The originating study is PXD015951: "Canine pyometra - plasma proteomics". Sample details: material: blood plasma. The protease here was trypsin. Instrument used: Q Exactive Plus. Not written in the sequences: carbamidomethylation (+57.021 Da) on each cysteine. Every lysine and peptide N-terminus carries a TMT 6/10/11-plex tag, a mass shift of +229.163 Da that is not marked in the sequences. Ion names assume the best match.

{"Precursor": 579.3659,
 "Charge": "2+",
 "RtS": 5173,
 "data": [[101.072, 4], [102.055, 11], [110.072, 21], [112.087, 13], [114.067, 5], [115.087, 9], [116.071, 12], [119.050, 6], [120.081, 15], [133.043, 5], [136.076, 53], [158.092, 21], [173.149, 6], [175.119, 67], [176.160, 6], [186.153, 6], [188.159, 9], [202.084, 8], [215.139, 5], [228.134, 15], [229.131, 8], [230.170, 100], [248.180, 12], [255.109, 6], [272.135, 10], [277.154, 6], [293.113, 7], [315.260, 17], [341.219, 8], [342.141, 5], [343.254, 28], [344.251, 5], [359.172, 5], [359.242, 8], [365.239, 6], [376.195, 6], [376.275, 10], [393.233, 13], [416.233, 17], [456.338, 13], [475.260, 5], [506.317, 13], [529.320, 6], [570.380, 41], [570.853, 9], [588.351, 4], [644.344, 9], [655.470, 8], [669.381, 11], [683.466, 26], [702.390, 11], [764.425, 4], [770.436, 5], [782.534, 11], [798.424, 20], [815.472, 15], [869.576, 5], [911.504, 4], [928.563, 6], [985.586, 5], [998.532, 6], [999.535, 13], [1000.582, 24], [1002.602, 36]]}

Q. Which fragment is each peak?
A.
175.119  y1+ +R
376.195  y3+ +SN
475.260  y4+ +V
588.351  y5+ +L
702.390  y6+ +N
815.472  y7+ +I
343.254  b1+ +L
456.338  b2+ +I
570.380  b3+ +N
683.466  b4+ +L
782.534  b5+ +V
158.092  y1-NH3+
272.135  y2-NH3+
359.172  y3-NH3+
229.131  y4-H2O++
315.260  a1+
655.470  a4+
570.853  precursor-NH3++
341.219  int INL
112.087  immonium R-NH3
230.170  whole tag

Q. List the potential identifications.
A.
  LINLVSNR (prob. 99%)

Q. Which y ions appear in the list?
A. y1, y3, y4, y5, y6 and y7.

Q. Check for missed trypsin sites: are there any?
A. Count: 0.

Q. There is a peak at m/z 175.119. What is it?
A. At m/z 175.119 the ion is y1+, which denotes the last residue (R), charge 1+.